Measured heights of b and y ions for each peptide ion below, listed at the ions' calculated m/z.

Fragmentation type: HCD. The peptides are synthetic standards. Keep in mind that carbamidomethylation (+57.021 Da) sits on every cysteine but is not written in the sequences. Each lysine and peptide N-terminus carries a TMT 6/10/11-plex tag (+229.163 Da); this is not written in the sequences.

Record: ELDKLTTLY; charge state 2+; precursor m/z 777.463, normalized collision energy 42
182.081 3 y1
295.165 3 y2
359.213 48 b1
472.297 17 b2
472.794 25 b4++
529.337 21 b5++
579.860 27 b6++
587.324 100 b3
630.384 12 b7++
686.926 3 b8++
944.582 4 b4
967.603 7 y6
1082.630 3 y7
1195.714 2 y8

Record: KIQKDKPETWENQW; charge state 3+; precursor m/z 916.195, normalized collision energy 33
205.097 6 y1
294.218 2 b1++
333.156 6 y2
350.760 1 b2++
414.789 2 b3++
447.199 4 y3
587.428 13 b1
593.418 7 b4++
650.931 100 b5++
700.512 4 b2
828.571 2 b3
829.560 27 b6++
942.608 16 b8++
993.132 10 b9++
1080.578 3 y13++
1086.172 5 b10++
1089.464 4 y8
1150.693 13 b11++
1207.714 19 b12++
1300.856 12 b5
1446.721 8 y9

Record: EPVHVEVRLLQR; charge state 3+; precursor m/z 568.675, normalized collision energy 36
175.119 82 y1
303.178 3 y2
346.700 59 b4++
359.213 49 b1
392.761 100 y6++
396.234 7 b5++
416.262 5 y3
456.266 10 b2
457.283 5 y7++
460.756 16 b6++
506.817 5 y8++
510.290 8 b7++
529.346 15 y4
555.334 80 b3
575.346 11 y9++
588.340 11 b8++
624.880 5 y10++
644.882 5 b9++
673.407 98 y11++
692.393 21 b4
701.424 15 b10++
765.454 39 b11++
791.461 8 b5
913.558 3 y7
920.504 28 b6
1149.685 3 y9

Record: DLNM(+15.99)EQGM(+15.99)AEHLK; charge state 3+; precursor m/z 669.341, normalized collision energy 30
313.713 79 y3++
345.197 17 b1
376.276 93 y1
378.234 20 y4++
413.753 23 y5++
458.281 9 b2
487.271 9 y6++
489.360 100 y2
515.781 29 y7++
572.324 24 b3
579.811 16 y8++
626.419 88 y3
644.332 4 y9++
719.360 16 b4
755.461 35 y4
759.332 20 b11++
815.874 12 b12++
826.498 31 y5
831.413 4 y12++
848.402 24 b5
976.461 13 b6
1030.555 8 y7
1033.482 10 b7
1380.597 7 b10